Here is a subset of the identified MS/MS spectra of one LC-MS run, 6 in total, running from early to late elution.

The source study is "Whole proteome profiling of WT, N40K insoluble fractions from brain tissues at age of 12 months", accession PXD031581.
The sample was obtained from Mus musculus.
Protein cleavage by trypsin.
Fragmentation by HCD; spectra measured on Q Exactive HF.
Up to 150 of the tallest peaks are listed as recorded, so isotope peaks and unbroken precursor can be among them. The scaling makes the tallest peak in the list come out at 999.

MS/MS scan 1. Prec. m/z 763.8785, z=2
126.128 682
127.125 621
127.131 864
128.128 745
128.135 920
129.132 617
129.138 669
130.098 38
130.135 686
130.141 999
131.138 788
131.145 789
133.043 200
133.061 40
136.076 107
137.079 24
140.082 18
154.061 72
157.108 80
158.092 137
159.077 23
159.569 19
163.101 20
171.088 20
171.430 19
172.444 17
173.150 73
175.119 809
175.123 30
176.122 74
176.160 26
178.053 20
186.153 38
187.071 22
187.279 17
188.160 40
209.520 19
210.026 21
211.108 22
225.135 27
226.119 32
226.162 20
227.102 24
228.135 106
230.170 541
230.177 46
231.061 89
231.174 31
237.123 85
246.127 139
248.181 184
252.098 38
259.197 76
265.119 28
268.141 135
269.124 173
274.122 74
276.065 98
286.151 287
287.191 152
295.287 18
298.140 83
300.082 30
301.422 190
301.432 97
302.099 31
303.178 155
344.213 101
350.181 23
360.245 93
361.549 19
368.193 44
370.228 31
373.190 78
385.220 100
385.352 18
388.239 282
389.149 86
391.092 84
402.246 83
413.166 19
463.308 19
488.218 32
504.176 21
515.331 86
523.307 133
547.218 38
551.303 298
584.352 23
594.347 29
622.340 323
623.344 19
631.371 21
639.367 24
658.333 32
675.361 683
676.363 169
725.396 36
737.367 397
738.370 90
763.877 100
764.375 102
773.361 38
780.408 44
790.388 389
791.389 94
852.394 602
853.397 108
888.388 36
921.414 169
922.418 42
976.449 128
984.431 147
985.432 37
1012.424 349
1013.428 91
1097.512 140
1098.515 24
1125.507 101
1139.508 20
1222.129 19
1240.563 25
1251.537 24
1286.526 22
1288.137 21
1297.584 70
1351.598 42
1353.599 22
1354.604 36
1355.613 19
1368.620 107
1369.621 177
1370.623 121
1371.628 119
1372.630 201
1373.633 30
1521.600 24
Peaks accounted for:
126.128: tag reporter
127.125: tag reporter
127.131: tag reporter
128.128: tag reporter
128.135: tag reporter
129.132: tag reporter
129.138: tag reporter
130.135: tag reporter
130.141: tag reporter
131.138: tag reporter
131.145: tag reporter
133.043: C(cam) immonium
136.076: Y immonium
137.079: Y immonium M+1
157.108: y1-H2O
158.092: y1-NH3
159.077: internal-AD-CO
175.119: y1
176.122: y1 M+1
187.071: internal-AD
228.135: internal-VQ
230.170: cleaved tag
231.061: internal-DD
231.174: cleaved tag M+1
237.123: internal-TY-CO
246.127: internal-C(+57.02)L-CO
259.197: a1
265.119: internal-TY
274.122: internal-C(+57.02)L
276.065: internal-DC(+57.02)
286.151: y2-NH3
287.191: b1
302.099: internal-ADD
303.178: y2
360.245: a2
370.228: b2-H2O
373.190: internal-C(+57.02)LV
385.220: y3-NH3
388.239: b2
389.149: internal-DC(+57.02)L
391.092: internal-DDC(+57.02)
402.246: y3
488.218: internal-DC(+57.02)LV
504.176: internal-DDC(+57.02)L
515.331: y4
523.307: a3
551.303: b3
594.347: a4
622.340: b4
623.344: b4 M+1
658.333: y5-NH3
675.361: y5
676.363: y5 M+1
737.367: b5
738.370: b5 M+1
763.877: precursor^2+
764.375: precursor^2+ M+1
773.361: y6-NH3
790.388: y6
791.389: y6 M+1
852.394: b6
853.397: b6 M+1
888.388: y7-NH3
976.449: y8
984.431: a7
985.432: a7 M+1
1012.424: b7
1013.428: b7 M+1
1097.512: a8
1098.515: a8 M+1
1125.507: b8
1139.508: y9
1240.563: y10
Candidate: (+229.16)-GTYADDC(+57.02)LVQR
Est. probability: 99%
Mass error: +1.7 ppm
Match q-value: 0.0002
Protein: rRNA-processing protein FCF1 homolog (Fcf1, Q9CTH6)
Order not shown by the fragments: none

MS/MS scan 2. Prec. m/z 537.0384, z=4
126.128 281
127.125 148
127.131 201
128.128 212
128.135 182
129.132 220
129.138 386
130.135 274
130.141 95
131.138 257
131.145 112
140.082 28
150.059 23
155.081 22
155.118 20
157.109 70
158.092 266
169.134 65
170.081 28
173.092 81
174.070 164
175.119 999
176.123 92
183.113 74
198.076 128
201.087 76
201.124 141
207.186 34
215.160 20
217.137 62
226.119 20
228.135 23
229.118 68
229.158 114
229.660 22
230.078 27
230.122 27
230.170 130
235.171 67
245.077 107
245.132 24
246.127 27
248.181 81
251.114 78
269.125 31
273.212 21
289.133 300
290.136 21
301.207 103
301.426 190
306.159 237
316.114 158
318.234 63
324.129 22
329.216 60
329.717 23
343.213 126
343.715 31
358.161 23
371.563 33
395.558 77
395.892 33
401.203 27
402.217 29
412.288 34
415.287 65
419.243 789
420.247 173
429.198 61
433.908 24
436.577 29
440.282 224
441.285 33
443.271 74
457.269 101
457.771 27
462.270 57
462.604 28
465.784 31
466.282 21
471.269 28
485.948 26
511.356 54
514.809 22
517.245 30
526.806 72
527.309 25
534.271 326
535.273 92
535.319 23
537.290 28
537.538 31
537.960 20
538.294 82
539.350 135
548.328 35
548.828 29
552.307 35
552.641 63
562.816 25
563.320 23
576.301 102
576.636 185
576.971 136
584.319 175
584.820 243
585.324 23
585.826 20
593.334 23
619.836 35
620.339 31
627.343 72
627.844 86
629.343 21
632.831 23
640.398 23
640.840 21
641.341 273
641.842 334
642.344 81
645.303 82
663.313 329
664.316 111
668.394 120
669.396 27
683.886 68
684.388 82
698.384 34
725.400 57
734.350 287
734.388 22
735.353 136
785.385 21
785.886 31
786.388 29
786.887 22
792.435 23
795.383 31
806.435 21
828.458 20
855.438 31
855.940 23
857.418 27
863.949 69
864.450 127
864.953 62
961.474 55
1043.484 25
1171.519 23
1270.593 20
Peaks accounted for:
126.128: tag reporter
127.125: tag reporter
127.131: tag reporter
128.128: tag reporter
128.135: tag reporter
129.132: tag reporter
129.138: tag reporter
130.135: tag reporter
130.141: tag reporter
131.138: tag reporter
131.145: tag reporter
157.109: y1-H2O
158.092: y1-NH3
173.092: internal-AE-CO
175.119: y1
176.123: y1 M+1
201.087: internal-AE
201.124: internal-VE-CO
217.137: internal-IM-CO
228.135: internal-NL
229.118: internal-VE
229.158: b2^2+
229.660: b2^2+ M+1
230.078: internal-DN
230.170: cleaved tag
245.077: internal-ED
245.132: internal-IM
273.212: a1
289.133: y2-NH3
290.136: y2-NH3 M+1
301.207: b1
306.159: y2
316.114: internal-AED
343.213: b4^2+
343.715: b4^2+ M+1
358.161: internal-EVE
395.558: b8^3+
395.892: b8^3+ M+1
402.217: y3-NH3
419.243: y3
420.247: y3 M+1
429.198: internal-LAED
440.282: b2-NH3
441.285: b2-NH3 M+1
457.269: b6^2+
457.771: b6^2+ M+1
471.269: b10^3+
517.245: y4-NH3
526.806: b7-NH3^2+
527.309: b7-NH3^2+ M+1
534.271: y4
535.273: y4 M+1
535.319: b7^2+
539.350: b3-NH3
576.301: b13^3+
576.636: b13^3+ M+1
576.971: b13^3+ M+2
584.319: b8-NH3^2+
584.820: b8-NH3^2+ M+1
585.324: b8-NH3^2+ M+2
585.826: b8-NH3^2+ M+3
641.341: b9-NH3^2+
641.842: b9-NH3^2+ M+1
642.344: b9-NH3^2+ M+2
645.303: y5-H2O
663.313: y5
664.316: y5 M+1
668.394: b4-NH3
669.396: b4-NH3 M+1
734.350: y6
735.353: y6 M+1
795.383: y13^2+
806.435: b12^2+
855.438: b13-NH3^2+
855.940: b13-NH3^2+ M+1
863.949: b13^2+
864.450: b13^2+ M+1
864.953: b13^2+ M+2
961.474: y8
Candidate: (+229.16)-ARVEVERDNLAEDIMR
Est. probability: 99%
Mass error: +1.6 ppm
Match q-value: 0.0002
Protein: Vimentin (Vim, P20152)
Order not shown by the fragments: V5-E6, N9-L10

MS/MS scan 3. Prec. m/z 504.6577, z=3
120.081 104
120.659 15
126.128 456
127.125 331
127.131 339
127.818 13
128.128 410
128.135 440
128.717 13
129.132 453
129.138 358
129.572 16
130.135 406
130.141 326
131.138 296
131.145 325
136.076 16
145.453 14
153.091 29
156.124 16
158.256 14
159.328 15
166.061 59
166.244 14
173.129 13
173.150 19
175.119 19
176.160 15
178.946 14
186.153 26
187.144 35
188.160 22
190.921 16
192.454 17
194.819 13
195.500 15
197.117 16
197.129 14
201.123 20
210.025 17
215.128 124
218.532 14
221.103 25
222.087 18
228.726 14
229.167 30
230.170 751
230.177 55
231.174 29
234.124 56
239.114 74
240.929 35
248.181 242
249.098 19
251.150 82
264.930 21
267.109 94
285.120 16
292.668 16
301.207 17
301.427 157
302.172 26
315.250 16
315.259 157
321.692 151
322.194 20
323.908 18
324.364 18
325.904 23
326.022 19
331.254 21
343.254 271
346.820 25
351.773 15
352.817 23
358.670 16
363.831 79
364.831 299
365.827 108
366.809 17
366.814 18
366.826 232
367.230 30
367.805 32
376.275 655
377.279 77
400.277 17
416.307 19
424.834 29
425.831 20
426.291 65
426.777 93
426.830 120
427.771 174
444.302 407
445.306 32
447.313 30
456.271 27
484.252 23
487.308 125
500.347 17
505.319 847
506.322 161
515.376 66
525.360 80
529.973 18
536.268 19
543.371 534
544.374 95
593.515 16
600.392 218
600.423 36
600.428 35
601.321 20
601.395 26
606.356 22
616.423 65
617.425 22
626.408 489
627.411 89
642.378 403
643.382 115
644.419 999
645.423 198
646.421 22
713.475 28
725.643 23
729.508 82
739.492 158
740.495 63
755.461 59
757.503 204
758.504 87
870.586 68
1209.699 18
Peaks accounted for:
126.128: tag reporter
127.125: tag reporter
127.131: tag reporter
128.128: tag reporter
128.135: tag reporter
129.132: tag reporter
129.138: tag reporter
130.135: tag reporter
130.141: tag reporter
131.138: tag reporter
131.145: tag reporter
173.129: internal-TV-CO
201.123: internal-TV
230.170: cleaved tag
231.174: cleaved tag M+1
239.114: internal-HE-CO
249.098: internal-HE-H2O
251.150: internal-IH
267.109: internal-HE
302.172: internal-TVT
315.259: a1
321.692: y3^2+
322.194: y3^2+ M+1
343.254: b1
376.275: y1
377.279: y1 M+1
416.307: a2
426.291: b2-H2O
444.302: b2
445.306: b2 M+1
487.308: y2-H2O
515.376: a3
525.360: b3-H2O
543.371: b3
544.374: b3 M+1
616.423: a4
617.425: a4 M+1
626.408: b4-H2O
627.411: b4-H2O M+1
642.378: y3
643.382: y3 M+1
644.419: b4
645.423: b4 M+1
646.421: b4 M+2
729.508: a5
739.492: b5-H2O
740.495: b5-H2O M+1
755.461: y4
757.503: b5
758.504: b5 M+1
870.586: b6
Candidate: (+229.16)-ITVTIIHEK(+229.16)
Est. probability: 99%
Mass error: +1.6 ppm
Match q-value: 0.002
Protein: Kinesin-like protein KIF1B (Kif1b, Q60575)
Order not shown by the fragments: H7-E8

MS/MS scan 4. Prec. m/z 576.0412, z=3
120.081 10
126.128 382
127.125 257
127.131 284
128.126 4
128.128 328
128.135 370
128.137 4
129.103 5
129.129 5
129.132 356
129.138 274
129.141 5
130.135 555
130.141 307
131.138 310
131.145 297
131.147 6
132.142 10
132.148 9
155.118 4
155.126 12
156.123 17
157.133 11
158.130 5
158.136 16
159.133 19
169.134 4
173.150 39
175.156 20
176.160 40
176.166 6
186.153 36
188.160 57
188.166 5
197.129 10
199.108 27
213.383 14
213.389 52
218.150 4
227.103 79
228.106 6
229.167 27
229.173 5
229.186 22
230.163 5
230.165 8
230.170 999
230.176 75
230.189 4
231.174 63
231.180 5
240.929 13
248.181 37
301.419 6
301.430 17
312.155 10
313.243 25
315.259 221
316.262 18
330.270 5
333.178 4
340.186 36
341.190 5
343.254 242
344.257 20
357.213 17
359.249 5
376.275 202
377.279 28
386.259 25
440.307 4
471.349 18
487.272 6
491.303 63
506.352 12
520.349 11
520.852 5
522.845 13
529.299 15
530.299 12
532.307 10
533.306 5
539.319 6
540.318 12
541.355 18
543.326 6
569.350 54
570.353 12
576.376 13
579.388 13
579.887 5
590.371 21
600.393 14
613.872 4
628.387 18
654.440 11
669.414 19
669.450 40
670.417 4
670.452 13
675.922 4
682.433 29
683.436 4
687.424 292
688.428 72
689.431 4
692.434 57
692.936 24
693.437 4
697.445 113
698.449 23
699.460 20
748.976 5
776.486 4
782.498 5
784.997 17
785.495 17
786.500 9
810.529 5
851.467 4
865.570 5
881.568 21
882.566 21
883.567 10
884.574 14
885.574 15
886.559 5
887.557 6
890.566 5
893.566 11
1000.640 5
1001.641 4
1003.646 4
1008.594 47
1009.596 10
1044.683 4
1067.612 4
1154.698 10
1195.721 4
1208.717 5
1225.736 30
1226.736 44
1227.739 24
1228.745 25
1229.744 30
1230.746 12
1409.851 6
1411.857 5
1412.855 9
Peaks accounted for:
126.128: tag reporter
127.125: tag reporter
127.131: tag reporter
128.126: tag reporter
128.128: tag reporter
128.135: tag reporter
128.137: tag reporter
129.129: tag reporter
129.132: tag reporter
129.138: tag reporter
129.141: tag reporter
130.135: tag reporter
130.141: tag reporter
131.138: tag reporter
131.145: tag reporter
131.147: tag reporter
132.142: tag reporter M+1
132.148: tag reporter M+1
230.170: cleaved tag
231.174: cleaved tag M+1
312.155: internal-PVD
315.259: a1
316.262: a1 M+1
340.186: internal-PEL
341.190: internal-PEL M+1
343.254: b1
344.257: b1 M+1
359.249: y1-NH3
376.275: y1
377.279: y1 M+1
440.307: b2
491.303: y2
520.349: b5^2+
520.852: b5^2+ M+1
522.845: y5^2+
541.355: a3
569.350: b3
570.353: b3 M+1
579.388: y6^2+
579.887: y6^2+ M+1
590.371: y3
600.393: internal-ELK(+229.16)
654.440: a4
669.414: y4-H2O
670.417: y4-H2O M+1
675.922: b8^2+
682.433: b4
683.436: b4 M+1
687.424: y4
688.428: y4 M+1
689.431: y4 M+2
692.434: y8^2+
692.936: y8^2+ M+1
693.437: y8^2+ M+2
697.445: internal-PELK(+229.16)
698.449: internal-PELK(+229.16) M+1
893.566: internal-PELK(+229.16)PV
1044.683: y5
Candidate: (+229.16)-LPELK(+229.16)PVDK(+229.16)
Est. probability: 99%
Mass error: +0.5 ppm
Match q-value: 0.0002
Protein: ATP-binding cassette sub-family F member 3 (Abcf3, Q8K268)
Order not shown by the fragments: none

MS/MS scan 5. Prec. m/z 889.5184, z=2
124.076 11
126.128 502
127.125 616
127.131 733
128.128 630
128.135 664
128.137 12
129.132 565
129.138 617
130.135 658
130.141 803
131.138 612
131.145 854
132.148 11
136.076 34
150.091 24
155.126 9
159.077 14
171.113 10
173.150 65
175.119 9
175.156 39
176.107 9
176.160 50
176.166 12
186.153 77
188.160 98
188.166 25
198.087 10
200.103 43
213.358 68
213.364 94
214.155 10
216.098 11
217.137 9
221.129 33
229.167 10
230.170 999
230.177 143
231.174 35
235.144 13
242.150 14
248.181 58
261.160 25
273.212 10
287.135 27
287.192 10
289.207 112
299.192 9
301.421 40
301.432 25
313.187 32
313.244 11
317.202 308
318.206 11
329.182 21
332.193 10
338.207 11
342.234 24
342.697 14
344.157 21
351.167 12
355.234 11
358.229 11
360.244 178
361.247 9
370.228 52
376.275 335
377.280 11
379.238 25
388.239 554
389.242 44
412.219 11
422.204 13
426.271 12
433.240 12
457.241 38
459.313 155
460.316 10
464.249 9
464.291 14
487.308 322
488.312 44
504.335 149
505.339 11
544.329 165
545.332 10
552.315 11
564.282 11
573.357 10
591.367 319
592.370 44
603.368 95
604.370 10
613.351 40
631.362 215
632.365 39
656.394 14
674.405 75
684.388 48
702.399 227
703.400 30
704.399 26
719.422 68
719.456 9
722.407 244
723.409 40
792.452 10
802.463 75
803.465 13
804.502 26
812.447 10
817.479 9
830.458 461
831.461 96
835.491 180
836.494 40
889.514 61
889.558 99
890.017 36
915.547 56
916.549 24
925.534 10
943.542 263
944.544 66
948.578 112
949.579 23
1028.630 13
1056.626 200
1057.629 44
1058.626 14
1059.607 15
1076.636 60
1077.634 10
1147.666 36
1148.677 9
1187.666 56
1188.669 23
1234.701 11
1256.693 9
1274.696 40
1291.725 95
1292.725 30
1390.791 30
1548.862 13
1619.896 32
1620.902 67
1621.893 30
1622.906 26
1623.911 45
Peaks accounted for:
126.128: tag reporter
127.125: tag reporter
127.131: tag reporter
128.128: tag reporter
128.135: tag reporter
128.137: tag reporter
129.132: tag reporter
129.138: tag reporter
130.135: tag reporter
130.141: tag reporter
131.138: tag reporter
131.145: tag reporter
132.148: tag reporter M+1
159.077: internal-SA
171.113: internal-AV
198.087: internal-SQ-H2O
200.103: internal-AQ
214.155: internal-QL-CO
216.098: internal-SQ
230.170: cleaved tag
231.174: cleaved tag M+1
242.150: internal-QL
287.135: internal-SAQ
289.207: a1
313.187: internal-AQL
317.202: b1
318.206: b1 M+1
344.157: internal-GSAQ
355.234: internal-QLL
360.244: a2
361.247: a2 M+1
370.228: b2-H2O
376.275: y1
377.280: y1 M+1
388.239: b2
389.242: b2 M+1
426.271: internal-AQLL
459.313: a3
460.316: a3 M+1
487.308: b3
488.312: b3 M+1
504.335: y2
505.339: y2 M+1
544.329: b4
545.332: b4 M+1
573.357: y3-H2O
591.367: y3
592.370: y3 M+1
603.368: a5
604.370: a5 M+1
613.351: b5-H2O
631.362: b5
632.365: b5 M+1
674.405: a6
684.388: b6-H2O
702.399: b6
703.400: b6 M+1
704.399: y4-H2O
722.407: y4
723.409: y4 M+1
802.463: a7
803.465: a7 M+1
812.447: b7-H2O
817.479: y5-H2O
830.458: b7
831.461: b7 M+1
835.491: y5
836.494: y5 M+1
889.514: precursor^2+
890.017: precursor^2+ M+1
915.547: a8
916.549: a8 M+1
925.534: b8-H2O
943.542: b8
944.544: b8 M+1
948.578: y6
949.579: y6 M+1
1028.630: a9
1056.626: b9
1057.629: b9 M+1
1058.626: b9 M+2
1059.607: y7-NH3
1076.636: y7
1077.634: y7 M+1
1147.666: y8
1148.677: y8 M+1
1187.666: b10
1188.669: b10 M+1
1234.701: y9
1256.693: b11-H2O
1274.696: b11
1291.725: y10
1292.725: y10 M+1
1390.791: y11
Candidate: (+229.16)-SAVGSAQLLMSQK(+229.16)
Est. probability: 99%
Mass error: +2.8 ppm
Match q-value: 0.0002
Order not shown by the fragments: none

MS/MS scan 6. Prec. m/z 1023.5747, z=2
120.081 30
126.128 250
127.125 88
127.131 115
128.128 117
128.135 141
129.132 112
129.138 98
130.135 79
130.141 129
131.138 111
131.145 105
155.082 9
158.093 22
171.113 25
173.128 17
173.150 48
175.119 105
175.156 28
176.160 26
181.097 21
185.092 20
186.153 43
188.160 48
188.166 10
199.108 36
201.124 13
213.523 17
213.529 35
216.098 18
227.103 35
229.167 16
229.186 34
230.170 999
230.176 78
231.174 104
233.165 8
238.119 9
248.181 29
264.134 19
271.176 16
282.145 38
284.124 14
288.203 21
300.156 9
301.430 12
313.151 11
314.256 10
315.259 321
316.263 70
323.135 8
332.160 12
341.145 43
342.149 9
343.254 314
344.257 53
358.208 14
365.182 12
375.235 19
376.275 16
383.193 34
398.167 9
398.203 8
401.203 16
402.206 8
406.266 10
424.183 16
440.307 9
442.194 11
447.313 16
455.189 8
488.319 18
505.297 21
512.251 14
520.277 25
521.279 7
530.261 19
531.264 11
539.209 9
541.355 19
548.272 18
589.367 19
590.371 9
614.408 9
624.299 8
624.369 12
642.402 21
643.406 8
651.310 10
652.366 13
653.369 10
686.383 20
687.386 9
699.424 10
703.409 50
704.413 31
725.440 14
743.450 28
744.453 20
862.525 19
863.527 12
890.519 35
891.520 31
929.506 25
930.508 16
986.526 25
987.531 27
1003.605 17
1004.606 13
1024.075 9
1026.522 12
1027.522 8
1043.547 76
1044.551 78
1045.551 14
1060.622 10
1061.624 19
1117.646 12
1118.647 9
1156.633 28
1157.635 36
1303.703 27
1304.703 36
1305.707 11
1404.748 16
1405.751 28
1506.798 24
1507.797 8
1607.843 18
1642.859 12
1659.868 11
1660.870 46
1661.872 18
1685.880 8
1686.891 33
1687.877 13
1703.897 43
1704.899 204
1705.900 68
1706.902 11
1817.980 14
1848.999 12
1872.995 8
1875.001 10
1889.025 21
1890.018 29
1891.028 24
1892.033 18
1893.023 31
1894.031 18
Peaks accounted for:
120.081: F immonium
126.128: tag reporter
127.125: tag reporter
127.131: tag reporter
128.128: tag reporter
128.135: tag reporter
129.132: tag reporter
129.138: tag reporter
130.135: tag reporter
130.141: tag reporter
131.138: tag reporter
131.145: tag reporter
158.093: y1-NH3
175.119: y1
230.170: cleaved tag
231.174: cleaved tag M+1
271.176: y2-NH3
282.145: internal-PTT-H2O
284.124: internal-GPE
288.203: y2
300.156: internal-PTT
315.259: a1
316.263: a1 M+1
323.135: internal-PEN-H2O
341.145: internal-PEN
342.149: internal-PEN M+1
343.254: b1
344.257: b1 M+1
358.208: y3-NH3
375.235: y3
398.167: internal-GPEN
401.203: internal-PTTT
402.206: internal-PTTT M+1
440.307: b2
442.194: internal-PENT
488.319: y4
541.355: b3
548.272: internal-PTTTF
589.367: y5
590.371: y5 M+1
614.408: a4
642.402: b4
643.406: b4 M+1
686.383: y6-NH3
687.386: y6-NH3 M+1
703.409: y6
704.413: y6 M+1
725.440: b5-H2O
743.450: b5
744.453: b5 M+1
862.525: a6
863.527: a6 M+1
890.519: b6
891.520: b6 M+1
929.506: y8
930.508: y8 M+1
986.526: y9
987.531: y9 M+1
1003.605: b7
1004.606: b7 M+1
1026.522: y10-NH3
1027.522: y10-NH3 M+1
1043.547: y10
1044.551: y10 M+1
1045.551: y10 M+2
1060.622: b8
1117.646: b9
1118.647: b9 M+1
1156.633: y11
1157.635: y11 M+1
1303.703: y12
1304.703: y12 M+1
1305.707: y12 M+2
1404.748: y13
1685.880: y16-H2O
1703.897: y16
Candidate: (+229.16)-LPTTTFIGGPENTLSLR
Est. probability: 99%
Mass error: -0.6 ppm
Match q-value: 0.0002
Protein: 2-oxoglutarate dehydrogenase-like, mitochondrial (Ogdhl, E9Q7L0)
Order not shown by the fragments: P10-E11